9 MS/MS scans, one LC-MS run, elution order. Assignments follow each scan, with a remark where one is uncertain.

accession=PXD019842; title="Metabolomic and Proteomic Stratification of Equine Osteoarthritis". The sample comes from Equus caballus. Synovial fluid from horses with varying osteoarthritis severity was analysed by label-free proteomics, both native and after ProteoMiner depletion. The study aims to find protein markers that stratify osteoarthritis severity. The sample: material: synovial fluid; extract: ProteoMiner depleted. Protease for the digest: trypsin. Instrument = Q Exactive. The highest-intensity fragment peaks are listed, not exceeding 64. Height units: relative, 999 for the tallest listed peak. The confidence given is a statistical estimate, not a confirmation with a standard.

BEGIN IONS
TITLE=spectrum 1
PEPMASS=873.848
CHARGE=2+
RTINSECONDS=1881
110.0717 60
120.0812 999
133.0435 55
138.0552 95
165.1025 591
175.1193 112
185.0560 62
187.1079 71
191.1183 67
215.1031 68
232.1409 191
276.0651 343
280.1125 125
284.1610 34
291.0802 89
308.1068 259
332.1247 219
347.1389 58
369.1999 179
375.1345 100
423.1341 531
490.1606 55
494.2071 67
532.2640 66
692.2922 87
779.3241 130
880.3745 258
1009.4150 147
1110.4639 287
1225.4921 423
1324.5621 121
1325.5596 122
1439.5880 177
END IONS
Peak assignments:
y1 +R: 175.1193
y2 +G: 232.1409
y3 +H: 369.1999
y4 +Y: 532.2640
y5 +C[+57.0215]: 692.2922
y6 +S: 779.3241
y7 +T: 880.3745
y8 +E: 1009.4150
y9 +T: 1110.4639
y10 +D: 1225.4921
y11 +V: 1324.5621
y12 +D: 1439.5880
b2 +FC[+57.0215]: 308.1068
b3 +D: 423.1341
a2: 280.1125
int DV-CO: 187.1079
int DV: 215.1031
int C[+57.0215]D: 276.0651
int C[+57.0215]DV: 375.1345
int C[+57.0215]DVD: 490.1606
imm. H: 110.0717
imm. F: 120.0812
imm. C(cam): 133.0435
y11 M+1: 1325.5596
Putative peptide: FC[+57.0215]DVDTETSC[+57.0215]YHGR
Posterior probability: 75%
Next best: other 25%

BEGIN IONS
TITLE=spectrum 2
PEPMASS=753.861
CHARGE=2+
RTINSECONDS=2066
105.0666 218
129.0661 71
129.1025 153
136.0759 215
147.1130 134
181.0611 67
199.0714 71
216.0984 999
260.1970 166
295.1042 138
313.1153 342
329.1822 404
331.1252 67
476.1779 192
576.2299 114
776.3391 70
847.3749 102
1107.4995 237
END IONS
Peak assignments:
y1 +K: 147.1130
y6: 776.3391
y7 +A: 847.3749
y9 +PY: 1107.4995
b2 +SQ: 216.0984
b3 +L: 329.1822
y1-H2O: 129.1025
b2-NH3: 199.0714
int PYAED: 576.2299
imm. Y: 136.0759
Putative peptide: SQLAPYAEDAQE[+57.0215]K
Posterior probability: 30%
Next best: SQLAPYAE[+57.0215]DAQEK 25%; SQLAPYAED[+57.0215]AQEK 15%; other 30%
The site of the modification is ambiguous.

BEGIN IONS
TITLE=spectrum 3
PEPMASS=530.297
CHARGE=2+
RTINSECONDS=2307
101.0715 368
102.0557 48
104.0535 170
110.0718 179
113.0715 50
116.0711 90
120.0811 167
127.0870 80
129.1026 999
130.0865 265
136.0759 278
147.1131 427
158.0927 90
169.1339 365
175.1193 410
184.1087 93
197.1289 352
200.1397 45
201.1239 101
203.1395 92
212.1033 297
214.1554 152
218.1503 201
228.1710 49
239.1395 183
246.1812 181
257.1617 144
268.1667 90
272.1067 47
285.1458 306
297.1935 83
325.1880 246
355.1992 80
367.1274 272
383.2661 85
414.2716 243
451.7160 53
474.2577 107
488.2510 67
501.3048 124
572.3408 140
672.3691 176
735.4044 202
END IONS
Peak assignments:
y1 +K: 147.1131
y2 +A: 218.1503
y4 +PV: 414.2716
y5 +S: 501.3048
y6 +A: 572.3408
y7 +Y: 735.4044
b2 +[+26.0157]-LG: 197.1289
b3 +Q: 325.1880
b4 +Y: 488.2510
y1-H2O: 129.1026
y1-NH3: 130.0865
y2-H2O: 200.1397
y2-NH3: 201.1239
a2: 169.1339
a3: 297.1935
int PVA: 268.1667
int ASPV: 355.1992
imm. Q: 101.0715
imm. Y: 136.0759
Putative peptide: [+26.0157]-LGQYASPVAK
Posterior probability: 90%
Backbone bonds with an ion: 7 of 9 | From protein: C4a anaphylatoxin (LOC100059239, A0A9L0R7H5) | Residues: 691-700 | Order not fixed by the main ion series: L1-G2, P7-V8

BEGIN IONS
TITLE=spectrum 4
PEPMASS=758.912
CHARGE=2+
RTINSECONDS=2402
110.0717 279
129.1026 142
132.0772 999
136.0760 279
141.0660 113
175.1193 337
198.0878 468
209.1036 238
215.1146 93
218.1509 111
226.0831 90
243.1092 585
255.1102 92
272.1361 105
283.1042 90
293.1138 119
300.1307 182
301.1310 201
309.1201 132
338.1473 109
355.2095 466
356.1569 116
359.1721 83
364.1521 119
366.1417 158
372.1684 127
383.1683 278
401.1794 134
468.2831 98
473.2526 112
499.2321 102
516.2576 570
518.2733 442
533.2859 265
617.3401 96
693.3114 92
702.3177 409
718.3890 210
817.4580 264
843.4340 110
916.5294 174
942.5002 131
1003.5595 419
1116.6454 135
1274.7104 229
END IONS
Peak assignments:
y2 +AK: 218.1509
y3 +H: 355.2095
y4 +Y: 518.2733
y5 +V: 617.3401
y6 +T: 718.3890
y7 +V: 817.4580
y8 +V: 916.5294
y9 +S: 1003.5595
y10 +L: 1116.6454
y12 +GT: 1274.7104
b2 +[+57.0215]-GQ: 243.1092
b3 +G: 300.1307
b4 +T: 401.1794
y1-H2O: 129.1026
b2-NH3: 226.0831
b3-NH3: 283.1042
b4-H2O: 383.1683
a2: 215.1146
a3: 272.1361
int HA: 209.1036
int YH: 301.1310
int YHA: 372.1684
imm. H: 110.0717
imm. Y: 136.0760
Putative peptide: [+57.0215]-GQGTLSVVTVYHAK
Posterior probability: 50%
Next best: other 50%

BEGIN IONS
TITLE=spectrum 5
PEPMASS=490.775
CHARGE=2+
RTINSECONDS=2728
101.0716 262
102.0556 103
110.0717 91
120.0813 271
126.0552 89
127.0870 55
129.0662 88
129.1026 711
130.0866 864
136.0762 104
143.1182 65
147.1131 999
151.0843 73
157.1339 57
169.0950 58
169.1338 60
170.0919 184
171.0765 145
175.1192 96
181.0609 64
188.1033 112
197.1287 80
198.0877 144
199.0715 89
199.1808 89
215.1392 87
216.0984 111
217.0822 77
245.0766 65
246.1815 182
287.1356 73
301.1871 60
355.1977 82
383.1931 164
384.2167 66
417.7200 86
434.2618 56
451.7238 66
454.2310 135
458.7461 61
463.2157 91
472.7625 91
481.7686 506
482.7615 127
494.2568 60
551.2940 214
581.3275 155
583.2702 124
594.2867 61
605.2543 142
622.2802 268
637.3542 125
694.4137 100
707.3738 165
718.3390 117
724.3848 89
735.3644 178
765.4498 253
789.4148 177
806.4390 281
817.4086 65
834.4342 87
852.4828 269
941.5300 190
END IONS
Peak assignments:
y1 +K: 147.1131
y2 +V: 246.1815
y5 +AE[+21.9819]L: 581.3275
y6 +L: 694.4137
y7 +A: 765.4498
y8 +S: 852.4828
b2 +QS: 216.0984
b3 +A: 287.1356
b6 +LAE[+21.9819]: 622.2802
b7 +L: 735.3644
b8 +V: 834.4342
y1-H2O: 129.1026
y1-NH3: 130.0866
b2-H2O: 198.0877
b2-NH3: 199.0715
b4-NH3: 383.1931
b5-NH3: 454.2310
b6-NH3: 605.2543
b7-NH3: 718.3390
b8-NH3: 817.4086
a1: 101.0716
a2: 188.1033
a6: 594.2867
a7: 707.3738
a8: 806.4390
prec-H2O(2+): 481.7686
Putative peptide: QSALAELVK with a sodium ion in place of a proton (+21.982 Da) (unlocalised)
Posterior probability: 90%
From protein: Albumin (ALB, P35747) | Residues: 549-557

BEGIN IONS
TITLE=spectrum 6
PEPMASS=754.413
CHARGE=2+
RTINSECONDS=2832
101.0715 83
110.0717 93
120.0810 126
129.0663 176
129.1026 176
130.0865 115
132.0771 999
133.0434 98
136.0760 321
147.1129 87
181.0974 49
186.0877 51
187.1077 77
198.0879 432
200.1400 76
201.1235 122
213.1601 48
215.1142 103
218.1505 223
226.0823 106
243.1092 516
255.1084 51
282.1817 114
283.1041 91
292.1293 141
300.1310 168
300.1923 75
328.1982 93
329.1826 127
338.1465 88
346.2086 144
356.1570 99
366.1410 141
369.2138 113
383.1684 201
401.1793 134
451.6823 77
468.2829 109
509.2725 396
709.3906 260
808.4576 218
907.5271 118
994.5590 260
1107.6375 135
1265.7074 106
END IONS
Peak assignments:
y1 +K: 147.1129
y2 +A: 218.1505
y3 +Q: 346.2086
y4 +Y: 509.2725
y6 +TV: 709.3906
y7 +V: 808.4576
y8 +V: 907.5271
y9 +S: 994.5590
y10 +L: 1107.6375
y12 +GT: 1265.7074
b2 +[+57.0215]-GQ: 243.1092
b3 +G: 300.1310
b4 +T: 401.1793
y1-H2O: 129.1026
y1-NH3: 130.0865
y2-H2O: 200.1400
y2-NH3: 201.1235
y3-H2O: 328.1982
y3-NH3: 329.1826
b2-NH3: 226.0823
b3-NH3: 283.1041
b4-H2O: 383.1684
a2: 215.1142
int QG: 186.0877
int SV: 187.1077
int LSV-H2O: 282.1817
int YQ: 292.1293
int LSV: 300.1923
imm. Q: 101.0715
imm. Y: 136.0760
Putative peptide: [+57.0215]-GQGTLSVVTVYQAK
Posterior probability: 70%
Next best: other 30%

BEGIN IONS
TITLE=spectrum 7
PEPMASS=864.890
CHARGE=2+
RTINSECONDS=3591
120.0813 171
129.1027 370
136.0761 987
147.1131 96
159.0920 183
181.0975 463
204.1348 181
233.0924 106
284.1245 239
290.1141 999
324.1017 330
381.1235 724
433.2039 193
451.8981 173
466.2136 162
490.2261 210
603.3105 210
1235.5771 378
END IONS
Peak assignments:
y1 +K: 147.1131
y3 +ND[+57.0215]: 433.2039
y4 +G: 490.2261
y5 +L: 603.3105
y10: 1235.5771
b2 +YC[+57.0215]: 324.1017
b3 +G: 381.1235
y1-H2O: 129.1027
int PGE: 284.1245
imm. Y: 136.0761
imm. W: 159.0920
Putative peptide: YC[+57.0215]GLPGEYWLGND[+57.0215]K
Posterior probability: 70%
Next best: other 30%

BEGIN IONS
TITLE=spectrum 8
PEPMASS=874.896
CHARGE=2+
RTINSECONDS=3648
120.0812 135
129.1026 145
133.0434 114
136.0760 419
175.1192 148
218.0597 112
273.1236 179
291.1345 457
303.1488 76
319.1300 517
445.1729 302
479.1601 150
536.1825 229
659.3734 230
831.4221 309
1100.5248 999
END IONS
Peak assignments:
y1 +R: 175.1192
y5: 659.3734
y7 +GD: 831.4221
y10 +PGD: 1100.5248
b2 +[+26.0157]-EY: 319.1300
b3 +C[+57.0215]: 479.1601
b4 +G: 536.1825
a2: 291.1345
int C[+57.0215]G: 218.0597
imm. C(cam): 133.0434
imm. Y: 136.0760
Putative peptide: [+26.0157]-EYC[+57.0215]GIPGDGDEELLR
Posterior probability: 90%
Backbone bonds with an ion: 7 of 14 | Order not fixed by the main ion series: E1-Y2, P6-D8, G9-D10, E11-L14

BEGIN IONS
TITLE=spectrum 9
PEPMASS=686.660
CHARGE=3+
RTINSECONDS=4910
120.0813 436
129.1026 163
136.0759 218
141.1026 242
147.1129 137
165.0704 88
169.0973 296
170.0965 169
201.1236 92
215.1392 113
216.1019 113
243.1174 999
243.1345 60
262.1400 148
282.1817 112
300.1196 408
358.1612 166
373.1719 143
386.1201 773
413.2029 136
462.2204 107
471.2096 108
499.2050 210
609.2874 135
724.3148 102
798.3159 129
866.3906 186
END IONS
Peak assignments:
y1 +K: 147.1129
y2 +D: 262.1400
y4 +AE: 462.2204
y5 +F: 609.2874
y6 +D: 724.3148
y8 +AA: 866.3906
b3 +[+26.0157]-EDD: 386.1201
b4 +L: 499.2050
b7 +PSD: 798.3159
y1-H2O: 129.1026
y3-H2O: 373.1719
a4: 471.2096
int PA-CO: 141.1026
int PA: 169.0973
int LPA: 282.1817
int PSD: 300.1196
int DLPS: 413.2029
imm. F: 120.0813
Putative peptide: [+26.0157]-EDDLPSDLPALAADFAEDK
Posterior probability: 90%
Backbone bonds with an ion: 9 of 18 | From protein: Albumin (ALB, P35747) | Residues: 318-336 | Order not fixed by the main ion series: E1-D3, P5-D7, L8-L11, A16-E17